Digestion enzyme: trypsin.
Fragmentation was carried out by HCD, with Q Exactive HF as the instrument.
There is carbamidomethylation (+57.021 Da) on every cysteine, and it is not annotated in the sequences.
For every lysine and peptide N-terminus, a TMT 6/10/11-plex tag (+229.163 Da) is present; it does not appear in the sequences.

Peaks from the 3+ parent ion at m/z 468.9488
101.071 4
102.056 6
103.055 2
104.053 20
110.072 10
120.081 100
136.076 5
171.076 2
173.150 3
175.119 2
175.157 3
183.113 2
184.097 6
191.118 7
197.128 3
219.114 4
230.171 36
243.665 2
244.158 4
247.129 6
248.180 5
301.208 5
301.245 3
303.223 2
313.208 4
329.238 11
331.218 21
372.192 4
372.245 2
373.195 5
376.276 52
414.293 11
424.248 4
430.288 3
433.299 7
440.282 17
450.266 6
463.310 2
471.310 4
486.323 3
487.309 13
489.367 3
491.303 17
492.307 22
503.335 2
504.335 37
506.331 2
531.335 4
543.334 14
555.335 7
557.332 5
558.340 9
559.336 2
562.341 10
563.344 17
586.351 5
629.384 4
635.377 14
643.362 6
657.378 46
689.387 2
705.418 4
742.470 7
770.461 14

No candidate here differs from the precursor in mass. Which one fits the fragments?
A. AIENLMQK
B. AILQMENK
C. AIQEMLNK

Choice A, AIENLMQK.

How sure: secure
Matched peaks: 101.071 (immonium Q); 102.056 (immonium E); 104.053 (immonium M); 230.171 (cleaved tag); 244.158 (y_2-NH3 2+); 301.208 (b_1); 376.276 (y_1); 414.293 (b_2); 486.323 (y_2-H2O); 487.309 (y_2-NH3); 504.335 (y_2); 543.334 (b_3); 629.384 (a_4); 635.377 (y_3); 657.378 (b_4); 742.470 (a_5); 770.461 (b_5)